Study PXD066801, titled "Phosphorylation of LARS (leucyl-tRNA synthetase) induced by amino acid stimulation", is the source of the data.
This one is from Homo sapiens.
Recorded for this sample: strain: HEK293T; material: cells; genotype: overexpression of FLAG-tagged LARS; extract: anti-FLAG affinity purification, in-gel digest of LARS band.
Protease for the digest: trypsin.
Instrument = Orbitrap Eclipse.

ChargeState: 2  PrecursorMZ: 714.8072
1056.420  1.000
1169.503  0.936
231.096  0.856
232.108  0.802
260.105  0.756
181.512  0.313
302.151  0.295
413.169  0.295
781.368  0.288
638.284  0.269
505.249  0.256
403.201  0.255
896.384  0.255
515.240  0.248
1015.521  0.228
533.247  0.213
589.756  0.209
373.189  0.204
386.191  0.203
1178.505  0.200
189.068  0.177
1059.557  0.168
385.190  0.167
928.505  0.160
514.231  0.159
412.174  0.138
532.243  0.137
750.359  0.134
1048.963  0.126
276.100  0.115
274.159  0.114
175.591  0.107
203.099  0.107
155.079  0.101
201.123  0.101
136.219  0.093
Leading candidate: C(+57.02)VIC(+57.02)DSYVRPC(+57.02)
Reliability: 99%
Theoretical neutral mass: 1427.5996 Da; Cleavages seen: 5 of 10; Precursor neutral mass: 1427.600 Da; Cleavage: one end was not made by the enzyme
Explained peaks:
  232.108 a2+
  260.105 b2+
  276.100 y2+
  373.189 b3+
  781.368 y6+
  896.384 y7+
  1056.420 y8+
  1169.503 y9+